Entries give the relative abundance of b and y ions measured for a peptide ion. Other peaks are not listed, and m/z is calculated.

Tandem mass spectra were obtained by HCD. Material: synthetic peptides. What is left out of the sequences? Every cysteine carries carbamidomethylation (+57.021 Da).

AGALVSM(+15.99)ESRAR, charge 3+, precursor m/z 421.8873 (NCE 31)
129.066 40 b2
175.119 8 y1
200.103 35 b3
201.632 3 y3²⁺
245.148 10 y4²⁺
246.156 4 y2
309.670 3 y5²⁺
313.187 6 b4
383.187 8 y6²⁺
426.703 64 y7²⁺
476.237 100 y8²⁺
489.289 3 y4
532.779 44 y9²⁺
568.298 18 y10²⁺
596.809 38 y11²⁺
618.332 3 y5

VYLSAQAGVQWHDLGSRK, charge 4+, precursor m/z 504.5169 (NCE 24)
263.139 31 b2
376.223 8 b3
451.906 12 y12³⁺
463.255 4 b4
494.592 8 y13³⁺
499.762 23 y8²⁺
518.271 8 y14³⁺
534.292 12 b5
547.281 12 y15³⁺
563.791 31 y9²⁺
584.976 54 y16³⁺
613.325 23 y10²⁺
639.331 15 y17³⁺
641.836 96 y11²⁺
662.351 12 b6
677.355 100 y12²⁺
733.388 8 b7
741.384 8 y13²⁺
776.903 12 y14²⁺
790.409 4 b8
820.419 19 y15²⁺

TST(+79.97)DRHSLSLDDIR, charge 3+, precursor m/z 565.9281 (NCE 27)
175.119 5 y1
189.087 7 b2
288.203 100 y2
389.648 6 b6²⁺
403.230 5 y3
433.164 12 b7²⁺
485.128 2 b4
489.706 11 b8²⁺
518.257 15 y4
589.764 2 b10²⁺
606.328 8 y10²⁺
631.341 12 y5
663.842 16 y11²⁺
704.791 51 b12²⁺
718.373 47 y6
754.349 4 y12²⁺
778.288 3 b6
797.865 4 y13²⁺
831.457 11 y7
918.489 7 y8

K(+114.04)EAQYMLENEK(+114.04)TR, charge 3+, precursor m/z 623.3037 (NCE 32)
175.119 13 y1
276.167 19 y2
286.145 3 b4²⁺
367.677 4 b5²⁺
372.188 13 b2
381.199 6 y5²⁺
433.197 4 b6²⁺
443.225 9 b3
502.262 9 y7²⁺
518.305 31 y3
554.261 6 b8²⁺
571.283 34 b4
647.347 38 y4
734.347 94 b5
761.390 100 y5
847.396 6 b12²⁺
865.387 66 b6
890.433 92 y6
978.471 13 b7
1003.517 69 y7
1107.514 4 b8
1134.557 7 y8
1297.620 4 y9

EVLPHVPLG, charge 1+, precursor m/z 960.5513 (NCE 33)
229.118 14 b2
286.176 15 y3
342.202 6 b3
385.245 12 y4
439.255 6 b4
576.314 100 b5
619.356 18 y6
675.382 55 b6

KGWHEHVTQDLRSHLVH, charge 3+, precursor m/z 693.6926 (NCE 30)
156.077 100 y1
255.145 15 y2
368.229 2 y3
372.203 4 b3
431.256 25 y7²⁺
437.720 2 b7²⁺
509.262 5 b4
603.323 3 y10²⁺
609.786 1 b10²⁺
638.305 4 b5
652.857 2 y11²⁺
721.387 5 y12²⁺
775.363 3 b6
785.908 5 y13²⁺
854.437 7 y14²⁺
856.424 15 b14²⁺
874.432 3 b7
912.966 31 b15²⁺
947.477 3 y15²⁺
962.500 55 b16²⁺
975.988 4 y16²⁺
1205.639 3 y10
1218.565 7 b10

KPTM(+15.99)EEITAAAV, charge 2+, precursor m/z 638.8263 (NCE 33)
118.086 51 y1
189.123 100 y2
226.155 6 b2
260.160 9 y3
327.203 2 b3
331.198 2 y4
366.665 12 b6²⁺
423.207 6 b7²⁺
473.731 37 b8²⁺
474.238 20 b4
509.250 29 b9²⁺
544.768 15 b10²⁺
580.287 4 b11²⁺
603.281 5 b5
732.323 26 b6
845.407 28 b7
946.455 24 b8
1017.492 50 b9
1088.529 35 b10
1159.566 9 b11

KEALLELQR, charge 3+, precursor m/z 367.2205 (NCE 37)
175.119 77 y1
258.145 36 b2
303.178 64 y2
329.182 27 b3
416.262 100 y3
442.266 54 b4
545.304 74 y4
555.350 12 b5
658.388 6 y5
684.393 2 b6

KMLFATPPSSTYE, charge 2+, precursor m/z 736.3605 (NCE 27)
148.060 12 y1
260.143 2 b2
311.124 47 y2
373.227 6 b3
395.220 1 b7²⁺
412.171 3 y3
443.746 2 b8²⁺
487.262 4 b9²⁺
499.203 2 y4
520.295 7 b4
581.302 3 b11²⁺
591.332 15 b5
662.834 1 b12²⁺
683.288 7 y6
692.380 64 b6
780.341 100 y7
789.433 5 b7
881.389 9 y8
886.486 1 b8
952.426 1 y9
973.518 9 b9
1060.550 7 b10
1161.597 25 b11
1324.661 2 b12